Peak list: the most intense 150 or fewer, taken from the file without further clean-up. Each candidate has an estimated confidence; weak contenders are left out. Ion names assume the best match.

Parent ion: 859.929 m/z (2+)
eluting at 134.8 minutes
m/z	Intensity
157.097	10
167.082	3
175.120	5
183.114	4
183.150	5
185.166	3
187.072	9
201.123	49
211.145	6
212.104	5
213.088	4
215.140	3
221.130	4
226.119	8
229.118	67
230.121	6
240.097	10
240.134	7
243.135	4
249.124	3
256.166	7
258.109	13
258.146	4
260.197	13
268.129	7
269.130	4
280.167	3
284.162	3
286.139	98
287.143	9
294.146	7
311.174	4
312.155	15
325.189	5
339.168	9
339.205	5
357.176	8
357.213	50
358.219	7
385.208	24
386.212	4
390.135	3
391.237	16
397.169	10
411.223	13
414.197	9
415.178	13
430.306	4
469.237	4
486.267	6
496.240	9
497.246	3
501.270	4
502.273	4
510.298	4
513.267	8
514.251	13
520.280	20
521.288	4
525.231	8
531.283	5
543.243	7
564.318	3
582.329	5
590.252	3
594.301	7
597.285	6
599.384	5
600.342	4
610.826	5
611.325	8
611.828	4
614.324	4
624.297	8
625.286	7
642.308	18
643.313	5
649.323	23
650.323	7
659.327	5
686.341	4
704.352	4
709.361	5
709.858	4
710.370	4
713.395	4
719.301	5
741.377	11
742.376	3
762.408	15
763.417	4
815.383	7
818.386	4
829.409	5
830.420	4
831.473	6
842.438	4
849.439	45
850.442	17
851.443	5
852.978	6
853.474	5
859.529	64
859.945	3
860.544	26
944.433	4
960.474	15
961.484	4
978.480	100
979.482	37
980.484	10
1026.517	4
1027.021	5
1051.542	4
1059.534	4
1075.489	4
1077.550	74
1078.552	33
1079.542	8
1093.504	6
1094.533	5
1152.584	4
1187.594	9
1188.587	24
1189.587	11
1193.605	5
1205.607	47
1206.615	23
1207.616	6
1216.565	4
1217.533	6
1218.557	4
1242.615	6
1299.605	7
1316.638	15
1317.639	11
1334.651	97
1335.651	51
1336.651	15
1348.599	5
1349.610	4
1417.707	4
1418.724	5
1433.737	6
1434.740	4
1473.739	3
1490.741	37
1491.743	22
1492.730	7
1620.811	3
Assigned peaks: 260.197: y2 +LK; 391.237: y3 +M; 520.280: y4 +E; 649.323: y5 +E; 762.408: y6 +L; 849.439: y7 +S; 978.480: y8 +E; 1077.550: y9 +V; 1205.607: y10 +Q; 1334.651: y11 +E; 1490.741: y13 +GV; 229.118: b2 +VE; 286.139: b3 +G; 385.208: b4 +V; 514.251: b5 +E; 642.308: b6 +Q; 741.377: b7 +V; 502.273: y4-H2O; 960.474: y8-H2O; 1059.534: y9-H2O; 1187.594: y10-H2O; 1188.587: y10-NH3; 594.301: y10-H2O++; 1316.638: y11-H2O; 268.129: b3-H2O; 496.240: b5-H2O; 624.297: b6-H2O; 625.286: b6-NH3; 201.123: a2; 258.146: a3; 357.213: a4; 157.097: internal-GV; 187.072: internal-EG; 215.140: internal-LE-CO; 240.097: internal-EQ-H2O; 243.135: internal-LE; 258.109: internal-EQ; 339.168: internal-VEQ-H2O; 357.176: internal-VEQ; 390.135: internal-EEM; 414.197: internal-GVEQ; 230.121: b2 13C; 287.143: b3 13C; 358.219: a4 13C; 386.212: b4 13C; 497.246: b5-H2O 13C; 521.288: y4 13C; 643.313: b6 13C; 650.323: y5 13C; 742.376: b7 13C; 763.417: y6 13C; 850.442: y7 13C; 851.443: y7 13C2; 961.484: y8-H2O 13C; 979.482: y8 13C; 980.484: y8 13C2; 1078.552: y9 13C; 1189.587: y10-NH3 13C; 1206.615: y10 13C; 1207.616: y10 13C2; 1317.639: y11-H2O 13C; 1335.651: y11 13C; 1336.651: y11 13C2; 1491.743: y13 13C
Peptide: VEGVEQVESLEEMLK
Certainty: confident
Modified residues: none
Theoretical neutral mass: 1717.8444 Da
Backbone bonds with an ion: 12 of 14
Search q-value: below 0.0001
Protein: TIGR00725 family protein (aq_134, O66531)
Neutral mass: 1717.843 Da
Order taken from the database: V1-E2, L14-K15

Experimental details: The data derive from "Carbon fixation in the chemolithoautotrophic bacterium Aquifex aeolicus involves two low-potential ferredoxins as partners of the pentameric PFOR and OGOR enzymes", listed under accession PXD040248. Origin (species): Aquifex aeolicus. Digestion was done with trypsin. The instrument in this experiment was Q Exactive; ions were fragmented by HCD.